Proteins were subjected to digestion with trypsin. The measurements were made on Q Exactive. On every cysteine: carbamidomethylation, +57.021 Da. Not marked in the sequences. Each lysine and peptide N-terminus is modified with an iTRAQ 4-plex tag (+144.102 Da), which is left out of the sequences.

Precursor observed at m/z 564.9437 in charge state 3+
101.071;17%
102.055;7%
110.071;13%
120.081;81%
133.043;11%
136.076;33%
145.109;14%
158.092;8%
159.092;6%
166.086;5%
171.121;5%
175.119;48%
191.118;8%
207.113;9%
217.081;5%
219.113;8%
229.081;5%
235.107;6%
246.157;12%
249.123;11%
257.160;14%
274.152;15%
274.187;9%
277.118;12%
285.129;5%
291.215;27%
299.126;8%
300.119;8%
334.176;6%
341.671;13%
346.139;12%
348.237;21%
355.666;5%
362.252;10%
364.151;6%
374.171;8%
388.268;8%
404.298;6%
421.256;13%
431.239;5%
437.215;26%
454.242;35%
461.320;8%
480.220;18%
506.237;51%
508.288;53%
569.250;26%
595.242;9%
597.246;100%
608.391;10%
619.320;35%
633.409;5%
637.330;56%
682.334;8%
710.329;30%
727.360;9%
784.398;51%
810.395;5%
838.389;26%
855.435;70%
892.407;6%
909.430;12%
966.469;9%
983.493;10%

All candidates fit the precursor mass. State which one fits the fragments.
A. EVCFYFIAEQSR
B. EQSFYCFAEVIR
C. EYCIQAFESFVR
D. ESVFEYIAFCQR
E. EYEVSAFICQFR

C. Looking at matched b and y ions, we get 3 for A, 3 for B, 14 for C, 3 for D and 4 for E.

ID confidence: 99%
Labelled peaks: 101.071 Imm-Q | 102.055 Imm-E | 120.081 Imm-F | 133.043 Imm-C(cam) | 136.076 Imm-Y | 145.109 cleaved tag | 158.092 y1-NH3 | 175.119 y1 | 191.118 internal AF-CO | 207.113 internal SF-CO | 217.081 internal ES | 219.113 internal AF | 235.107 internal SF | 246.157 a1 | 249.123 internal FE-CO | 257.160 y2-NH3 | 274.152 b1 | 274.187 y2 | 277.118 internal FE | 334.176 internal SFV | 346.139 internal FES-H2O | 364.151 internal FES | 421.256 y3 | 437.215 b2 | 508.288 y4 | 569.250 a3 | 597.246 b3 | 619.320 y5-H2O | 637.330 y5 | 682.334 a4 | 710.329 b4 | 784.398 y6 | 810.395 a5 | 838.389 b5 | 855.435 y7 | 892.407 b6-NH3 | 909.430 b6 | 966.469 y8-NH3 | 983.493 y8